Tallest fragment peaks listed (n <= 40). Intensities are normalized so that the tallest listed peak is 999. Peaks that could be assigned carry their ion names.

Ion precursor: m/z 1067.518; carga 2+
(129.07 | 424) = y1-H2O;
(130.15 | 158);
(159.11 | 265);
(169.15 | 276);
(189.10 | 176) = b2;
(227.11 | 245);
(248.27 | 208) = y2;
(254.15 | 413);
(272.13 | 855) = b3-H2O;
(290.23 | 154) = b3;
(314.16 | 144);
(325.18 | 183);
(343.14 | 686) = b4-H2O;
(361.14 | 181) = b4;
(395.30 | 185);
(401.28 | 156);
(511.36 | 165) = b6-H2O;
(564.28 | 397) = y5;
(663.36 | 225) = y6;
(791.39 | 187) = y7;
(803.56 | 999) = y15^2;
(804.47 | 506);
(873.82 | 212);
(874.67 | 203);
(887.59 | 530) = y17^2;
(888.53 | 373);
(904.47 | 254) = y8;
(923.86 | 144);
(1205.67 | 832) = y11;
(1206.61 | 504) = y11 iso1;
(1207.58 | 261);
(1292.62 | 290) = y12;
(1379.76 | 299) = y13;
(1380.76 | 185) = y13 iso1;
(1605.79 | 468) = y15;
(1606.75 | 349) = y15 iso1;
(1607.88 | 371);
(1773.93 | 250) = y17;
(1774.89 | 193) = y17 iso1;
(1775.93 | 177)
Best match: STTAPAPESSPGFLQVSNDTK 99%
Chemical formula: C91H144N24O35
Monoisotopic mass: 2133.0226 Da
Intensity explained: 67%
Bond coverage: 12 of 20
Protein match: Kinase non-catalytic C-lobe domain-containing protein 1 (Kndc1, Q0KK55)
Neutral mass: 2133.021 Da

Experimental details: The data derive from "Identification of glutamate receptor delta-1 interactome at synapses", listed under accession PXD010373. Taxon: Mus musculus. Conditions of this sample: strain: Swiss; material: brain synaptic membrane fraction; time: postnatal day 15; extract: immunoprecipitation, on-bead tryptic digest. Proteins were subjected to digestion with trypsin. Spectra were acquired by HCD fragmentation; the instrument was Orbitrap Fusion Lumos. Expect fragment mass errors of up to 0.5 m/z.